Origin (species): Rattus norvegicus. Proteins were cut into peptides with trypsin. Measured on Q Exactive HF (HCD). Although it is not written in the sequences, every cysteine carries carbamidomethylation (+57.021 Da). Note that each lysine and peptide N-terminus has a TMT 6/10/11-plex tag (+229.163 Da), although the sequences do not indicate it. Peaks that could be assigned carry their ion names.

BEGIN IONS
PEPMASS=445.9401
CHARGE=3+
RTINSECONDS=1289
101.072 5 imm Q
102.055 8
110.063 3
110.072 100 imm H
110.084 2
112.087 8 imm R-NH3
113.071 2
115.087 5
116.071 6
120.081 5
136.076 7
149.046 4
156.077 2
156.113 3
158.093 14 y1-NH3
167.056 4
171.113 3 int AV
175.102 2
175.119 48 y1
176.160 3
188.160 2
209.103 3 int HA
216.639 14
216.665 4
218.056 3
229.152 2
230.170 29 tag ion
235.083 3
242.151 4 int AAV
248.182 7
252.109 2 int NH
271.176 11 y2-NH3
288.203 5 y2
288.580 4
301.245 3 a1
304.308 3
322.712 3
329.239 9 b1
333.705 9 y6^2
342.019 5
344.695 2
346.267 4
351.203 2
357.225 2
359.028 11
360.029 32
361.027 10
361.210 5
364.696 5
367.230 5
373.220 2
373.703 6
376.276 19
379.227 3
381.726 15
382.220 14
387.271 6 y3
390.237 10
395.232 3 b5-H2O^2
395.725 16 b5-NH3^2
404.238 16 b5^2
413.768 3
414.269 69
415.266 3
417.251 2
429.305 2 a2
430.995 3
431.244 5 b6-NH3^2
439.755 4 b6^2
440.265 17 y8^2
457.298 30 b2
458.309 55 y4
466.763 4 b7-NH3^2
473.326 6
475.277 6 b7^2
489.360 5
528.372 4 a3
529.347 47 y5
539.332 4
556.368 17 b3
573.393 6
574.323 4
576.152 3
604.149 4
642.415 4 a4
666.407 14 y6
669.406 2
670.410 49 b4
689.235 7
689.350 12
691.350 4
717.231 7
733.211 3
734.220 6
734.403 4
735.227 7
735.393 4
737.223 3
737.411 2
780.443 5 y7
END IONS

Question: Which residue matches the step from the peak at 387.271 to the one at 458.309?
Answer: A gap of 71.038 fits alanine (A), residue mass 71.037.

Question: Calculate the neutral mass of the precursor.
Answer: Multiplying (m/z − 1.00728) by 3 gives a neutral mass of 1334.798 Da.

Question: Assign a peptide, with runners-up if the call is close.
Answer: VQVNHAAVLR (0.99)